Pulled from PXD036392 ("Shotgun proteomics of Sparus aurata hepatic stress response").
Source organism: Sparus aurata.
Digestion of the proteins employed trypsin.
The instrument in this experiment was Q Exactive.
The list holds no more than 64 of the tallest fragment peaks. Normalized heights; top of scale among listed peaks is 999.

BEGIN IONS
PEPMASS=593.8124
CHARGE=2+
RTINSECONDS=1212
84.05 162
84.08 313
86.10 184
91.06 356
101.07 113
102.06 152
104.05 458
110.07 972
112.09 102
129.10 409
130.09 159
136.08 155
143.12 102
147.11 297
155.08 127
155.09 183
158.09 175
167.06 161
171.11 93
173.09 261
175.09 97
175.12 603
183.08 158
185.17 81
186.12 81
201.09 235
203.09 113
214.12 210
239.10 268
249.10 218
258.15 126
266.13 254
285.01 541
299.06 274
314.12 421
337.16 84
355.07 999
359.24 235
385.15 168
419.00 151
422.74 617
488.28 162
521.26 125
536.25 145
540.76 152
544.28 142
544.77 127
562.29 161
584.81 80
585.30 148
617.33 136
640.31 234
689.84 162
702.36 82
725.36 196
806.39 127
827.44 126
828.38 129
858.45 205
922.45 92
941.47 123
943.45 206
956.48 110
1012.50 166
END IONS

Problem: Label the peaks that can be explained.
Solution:
175.12  y1 +R
359.24  y3 +LA
488.28  y4 +E
617.33  y5 +E
422.74  y7++ +AR
544.28  y9++ +NE
214.12  b2 +VN
828.38  b7
941.47  b8 +L
1012.50  b9 +A
158.09  y1-NH3
827.44  y7-NH3
956.48  y8-NH3
186.12  a2
584.81  p-H2O++
585.30  p-NH3++
84.05  E-H2O immonium
86.10  L/I immonium
102.06  E immonium
112.09  R-NH3 immonium

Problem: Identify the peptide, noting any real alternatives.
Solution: VNEAREELAR (confident, 99%)

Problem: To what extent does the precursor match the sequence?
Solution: Against the calculated m/z of 593.8124, the error is 0.0 ppm.

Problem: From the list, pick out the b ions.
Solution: b2, b7, b8 and b9.

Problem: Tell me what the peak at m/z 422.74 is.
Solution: At m/z 422.74: y7++, corresponding to the last 7 residues (AREELAR), charge 2+.